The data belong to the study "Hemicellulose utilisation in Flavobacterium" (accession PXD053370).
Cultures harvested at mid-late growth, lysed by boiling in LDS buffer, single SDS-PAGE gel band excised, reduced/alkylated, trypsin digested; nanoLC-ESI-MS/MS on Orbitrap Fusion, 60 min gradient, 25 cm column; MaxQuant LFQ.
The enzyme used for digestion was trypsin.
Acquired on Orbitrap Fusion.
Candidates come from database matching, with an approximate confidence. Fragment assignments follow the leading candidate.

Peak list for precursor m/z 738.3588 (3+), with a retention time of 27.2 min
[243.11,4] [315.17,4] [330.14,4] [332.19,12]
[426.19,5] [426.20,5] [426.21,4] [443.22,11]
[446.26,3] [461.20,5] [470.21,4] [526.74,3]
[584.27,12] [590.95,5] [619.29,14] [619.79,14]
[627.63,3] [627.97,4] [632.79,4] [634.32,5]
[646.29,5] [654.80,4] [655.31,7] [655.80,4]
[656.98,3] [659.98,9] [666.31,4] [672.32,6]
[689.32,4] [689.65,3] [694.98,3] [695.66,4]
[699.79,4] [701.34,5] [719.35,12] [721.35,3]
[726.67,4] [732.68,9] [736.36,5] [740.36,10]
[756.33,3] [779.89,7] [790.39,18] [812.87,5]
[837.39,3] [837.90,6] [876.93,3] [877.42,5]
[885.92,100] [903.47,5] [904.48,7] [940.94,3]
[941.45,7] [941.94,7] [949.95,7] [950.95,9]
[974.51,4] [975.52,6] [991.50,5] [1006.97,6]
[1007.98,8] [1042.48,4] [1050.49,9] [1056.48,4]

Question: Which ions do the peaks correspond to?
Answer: 991.50 [y_8+]; 634.32 [y_10++]; 736.36 [y_12++]; 779.89 [y_13++]; 837.39 [y_14++]; 885.92 [y_15++]; 949.95 [y_16++]; 1006.97 [y_17++]; 1050.49 [y_18++]; 315.17 [b_3+]; 443.22 [b_4+]; 655.31 [b_6+]; 876.93 [y_15-H2O++]; 877.42 [y_15-NH3++]; 940.94 [y_16-H2O++]; 941.45 [y_16-NH3++]; 426.19 [b_4-NH3+]; 732.68 [precursor-NH3+++]; 330.14 [int(SNQ)]; 837.90 [y_14++ iso1]

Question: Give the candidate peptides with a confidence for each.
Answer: LSNQPDSGFYLHNHDDLIK
Conf.: very high, 99%
Also possible: none close
Likely also present: HHNAYTTNLNAAIAGTDLEGK [z=3] - 446.26 [y_4+]; 719.35 [y_7+]; 790.39 [y_8+]; 903.47 [y_9+]; 974.51 [y_10+]